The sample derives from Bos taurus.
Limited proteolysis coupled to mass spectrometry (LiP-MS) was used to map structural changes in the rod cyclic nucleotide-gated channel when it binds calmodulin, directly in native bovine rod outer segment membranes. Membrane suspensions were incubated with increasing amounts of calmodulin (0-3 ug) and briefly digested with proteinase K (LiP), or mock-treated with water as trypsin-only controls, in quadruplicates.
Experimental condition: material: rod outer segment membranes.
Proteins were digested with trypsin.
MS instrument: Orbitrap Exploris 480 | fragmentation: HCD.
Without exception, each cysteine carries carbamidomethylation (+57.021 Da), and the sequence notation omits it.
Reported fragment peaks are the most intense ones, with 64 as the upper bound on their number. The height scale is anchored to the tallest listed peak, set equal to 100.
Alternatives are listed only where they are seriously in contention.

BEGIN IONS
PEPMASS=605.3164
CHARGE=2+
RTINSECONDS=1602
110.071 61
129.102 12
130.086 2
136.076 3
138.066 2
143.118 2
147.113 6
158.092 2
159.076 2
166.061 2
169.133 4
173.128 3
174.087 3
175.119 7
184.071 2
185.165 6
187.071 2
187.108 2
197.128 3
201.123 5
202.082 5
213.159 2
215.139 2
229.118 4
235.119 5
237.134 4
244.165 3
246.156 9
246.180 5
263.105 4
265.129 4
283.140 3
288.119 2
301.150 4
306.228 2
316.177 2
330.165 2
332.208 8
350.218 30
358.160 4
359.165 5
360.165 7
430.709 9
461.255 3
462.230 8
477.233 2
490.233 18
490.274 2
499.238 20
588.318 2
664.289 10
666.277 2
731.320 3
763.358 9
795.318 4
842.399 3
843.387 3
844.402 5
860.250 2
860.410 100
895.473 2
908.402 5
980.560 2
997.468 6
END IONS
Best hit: LVHPVSDSEAR
Posterior probability: 99%
Alternatives: none found
Calculated mass: 1208.6149 Da
Mass error: +2.7 ppm
Intensity explained: 71%
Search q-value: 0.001
Protein match: Neutral alpha-glucosidase AB (GANAB, F1N6Y1)
Order taken from the database: L1-V2, S6-D7, S8-E9
Marked peaks:
110.071 → imm(H)
158.092 → y1-NH3
169.133 → internal-PV-CO
175.119 → y1
185.165 → a2
187.108 → internal-VS
197.128 → internal-PV
213.159 → b2
235.119 → internal-HP
237.134 → internal-VH
246.156 → y2
288.119 → internal-SEA
332.208 → b3-H2O
350.218 → b3
430.709 → y8²⁺
462.230 → y4
490.233 → y9-H2O²⁺
499.238 → y9²⁺
664.289 → y6
763.358 → y7
842.399 → y8-H2O
843.387 → y8-NH3
860.410 → y8
997.468 → y9